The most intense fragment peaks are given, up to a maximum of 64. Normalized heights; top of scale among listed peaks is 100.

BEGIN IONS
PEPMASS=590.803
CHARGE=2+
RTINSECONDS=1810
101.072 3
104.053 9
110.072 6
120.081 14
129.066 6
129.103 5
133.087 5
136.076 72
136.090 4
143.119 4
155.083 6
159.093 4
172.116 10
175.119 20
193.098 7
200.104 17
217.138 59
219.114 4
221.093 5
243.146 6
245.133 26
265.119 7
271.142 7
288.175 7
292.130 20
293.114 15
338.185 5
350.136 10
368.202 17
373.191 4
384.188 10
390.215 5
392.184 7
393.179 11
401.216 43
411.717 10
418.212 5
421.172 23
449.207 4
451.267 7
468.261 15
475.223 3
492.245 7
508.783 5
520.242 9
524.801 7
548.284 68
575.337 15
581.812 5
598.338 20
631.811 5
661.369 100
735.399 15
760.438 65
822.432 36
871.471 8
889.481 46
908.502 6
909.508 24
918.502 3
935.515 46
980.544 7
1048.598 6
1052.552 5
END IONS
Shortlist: {"AGYEVLFPER": "90%"}
Calculated monoisotopic mass: 1179.5924 Da
Backbone bonds with an ion: 7 of 9
Protein's organism: Nitratidesulfovibrio vulgaris
Precursor neutral mass: 1179.591 Da
Peaks accounted for: 101.072 [a2], 120.081 [immonium F], 129.066 [b2], 136.076 [immonium Y], 175.119 [y1], 193.098 [GY-CO internal], 221.093 [GY internal], 265.119 [YE-CO internal], 292.130 [b3], 293.114 [YE internal], 350.136 [GYE internal], 384.188 [y3-NH3], 392.184 [YEV internal], 393.179 [a4], 401.216 [y3], 421.172 [b4], 449.207 [GYEV internal], 492.245 [a5], 520.242 [b5], 548.284 [y4], 661.369 [y5], 760.438 [y6], 871.471 [y7-H2O], 889.481 [y7], 1052.552 [y8]
Probable second peptide in the scan: AGAAFVSPFVGR/2 at m/z 589.83, with 200.104 [b3], 271.142 [b4], 418.212 [b5], 908.502 [y8]

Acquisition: The study covers Nitratidesulfovibrio vulgaris str. Hildenborough and Methanococcus maripaludis S2. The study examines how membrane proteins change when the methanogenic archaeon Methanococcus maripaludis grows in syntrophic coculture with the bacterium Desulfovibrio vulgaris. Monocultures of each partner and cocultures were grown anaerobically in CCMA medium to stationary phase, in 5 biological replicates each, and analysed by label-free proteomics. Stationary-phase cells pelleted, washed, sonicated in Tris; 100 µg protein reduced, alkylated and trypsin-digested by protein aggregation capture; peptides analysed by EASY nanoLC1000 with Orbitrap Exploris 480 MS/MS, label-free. The sample: material: whole cells; medium: CCMA medium, anaerobic, 37 °C; time: stationary phase. The proteins were cleaved with trypsin. Acquisition details: instrument Orbitrap Exploris 480, fragmentation HCD.